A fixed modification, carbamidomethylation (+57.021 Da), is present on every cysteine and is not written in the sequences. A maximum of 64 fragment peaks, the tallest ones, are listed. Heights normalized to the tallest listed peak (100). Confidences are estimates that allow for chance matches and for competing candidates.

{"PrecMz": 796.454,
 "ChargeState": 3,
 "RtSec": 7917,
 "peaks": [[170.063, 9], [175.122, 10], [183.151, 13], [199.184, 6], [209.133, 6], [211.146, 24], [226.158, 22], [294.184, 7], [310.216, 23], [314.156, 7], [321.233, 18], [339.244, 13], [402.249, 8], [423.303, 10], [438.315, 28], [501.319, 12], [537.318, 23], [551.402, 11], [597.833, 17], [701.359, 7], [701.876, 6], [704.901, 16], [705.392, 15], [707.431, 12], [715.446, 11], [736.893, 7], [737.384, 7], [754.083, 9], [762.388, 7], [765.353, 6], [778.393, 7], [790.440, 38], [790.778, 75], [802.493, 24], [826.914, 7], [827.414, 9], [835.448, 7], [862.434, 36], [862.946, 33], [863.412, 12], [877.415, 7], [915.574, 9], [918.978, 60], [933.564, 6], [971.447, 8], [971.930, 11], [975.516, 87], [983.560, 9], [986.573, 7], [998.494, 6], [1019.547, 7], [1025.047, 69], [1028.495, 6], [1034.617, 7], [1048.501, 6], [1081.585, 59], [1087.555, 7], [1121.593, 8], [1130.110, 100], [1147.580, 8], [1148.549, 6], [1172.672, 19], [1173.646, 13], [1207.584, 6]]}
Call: KPLVIIAEDVDGEALSTLVLNR and a sodium ion in place of a proton (+21.982 Da), position not fixed by the fragments
Match probability: 90%
From protein: 60 kDa heat shock protein, mitochondrial (HSPD1, P10809) | Residues: 269-290 | Species: Homo sapiens | Measured neutral mass: 2386.340 Da
Ions assigned:
1130.110: y21++
975.516: y18++
790.778: p-NH3+++
1025.047: y19++
918.978: y17++
1081.585: y20++
790.440: p-H2O+++
862.434: y16++
438.315: b4+
802.493: y7+
211.146: b4-NH3++
310.216: int. PLV
226.158: b2+
1172.672: y11+
321.233: b3-H2O+
339.244: b3+
501.319: y4+
551.402: b5+
715.446: y6+
175.122: y1+
423.303: int. PLVI
915.574: y8+
827.414: y15++ isotope
1121.593: y21-NH3++
402.249: y3+
701.359: b13++
762.388: y14++
826.914: y15++
736.893: b14++
209.133: b2-NH3+

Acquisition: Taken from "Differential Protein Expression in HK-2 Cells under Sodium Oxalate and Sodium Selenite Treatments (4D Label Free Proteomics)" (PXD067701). organism=Homo sapiens. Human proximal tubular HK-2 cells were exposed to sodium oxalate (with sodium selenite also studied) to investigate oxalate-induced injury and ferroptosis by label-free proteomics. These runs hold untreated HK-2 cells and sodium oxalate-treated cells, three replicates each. Experimental condition: strain: HK-2; material: cells. Proteins were digested with trypsin. Data were collected with HCD fragmentation on Q Exactive.